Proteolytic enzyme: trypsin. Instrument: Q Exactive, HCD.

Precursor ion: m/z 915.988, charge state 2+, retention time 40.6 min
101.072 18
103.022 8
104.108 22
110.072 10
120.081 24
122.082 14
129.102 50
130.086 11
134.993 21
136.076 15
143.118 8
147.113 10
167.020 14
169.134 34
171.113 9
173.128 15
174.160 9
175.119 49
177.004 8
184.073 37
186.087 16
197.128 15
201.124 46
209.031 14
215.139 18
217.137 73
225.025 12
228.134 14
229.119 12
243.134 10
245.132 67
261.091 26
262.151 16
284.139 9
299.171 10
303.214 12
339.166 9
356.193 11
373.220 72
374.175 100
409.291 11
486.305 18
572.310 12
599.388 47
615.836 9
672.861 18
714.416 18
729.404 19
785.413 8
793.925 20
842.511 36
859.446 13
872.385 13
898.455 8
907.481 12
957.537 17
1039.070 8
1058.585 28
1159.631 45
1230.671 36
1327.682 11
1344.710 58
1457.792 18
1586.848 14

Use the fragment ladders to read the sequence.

A neutral mass of 1829.961 Da follows from the precursor at m/z 915.988 with charge 2+.

y series (read from the C-terminus; start 19.018, water plus a proton):
y1 175.119: +156.101 = R
y3 373.220: +198.101 = a gap (could be P + T, in either order)
y4 486.305: +113.085 = L/I
y5 599.388: +113.083 = L/I
y6 714.416: +115.028 = D
y7 842.511: +128.095 = K
y8 957.537: +115.026 = D
y9 1058.585: +101.048 = T
y10 1159.631: +101.046 = T
y11 1230.671: +71.040 = A
y12 1344.710: +114.039 = N
y13 1457.792: +113.082 = L/I
y14 1586.848: +129.056 = E
MH+ - last y ion: 244.12 = a gap (could be F + P, or L/I + M, in either order)

In the b series, reading runs from the N-terminus and begins at a proton (1.007):
b2 245.132: +244.125 = a gap (could be F + P, or L/I + M, in either order)
b3 374.175: +129.043 = E

So far the sequence reads <244.125>ELNATTDKDLL<198.101>R, with masses in place of the unread parts. L = Leu or Ile.

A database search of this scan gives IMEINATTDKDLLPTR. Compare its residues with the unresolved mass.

244.125 Da is IM, whose residues add up to 244.125.
198.101 Da is PT, whose residues add up to 198.100.
Its calculated mass is 1829.956 Da, and the precursor gives 1829.961.

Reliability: near certain, 99%
Identified fragments: 175.12 -> y1; 186.09 -> internal-NA; 201.12 -> internal-DL-CO; 215.14 -> internal-EI-CO; 217.14 -> a2; 228.13 -> internal-IN; 229.12 -> internal-DL; 243.13 -> internal-EI; 245.13 -> b2; 261.09 -> internal-ME; 299.17 -> internal-INA; 356.19 -> y3-NH3; 373.22 -> y3; 374.18 -> b3; 486.31 -> y4; 599.39 -> y5; 615.84 -> y11++; 672.86 -> y12++; 714.42 -> y6; 729.40 -> y13++; 785.41 -> y14-NH3++; 793.93 -> y14++; 842.51 -> y7; 859.45 -> y15++; 907.48 -> precursor-NH3++; 957.54 -> y8; 1058.59 -> y9; 1159.63 -> y10; 1230.67 -> y11; 1344.71 -> y12; 1457.79 -> y13; 1586.85 -> y14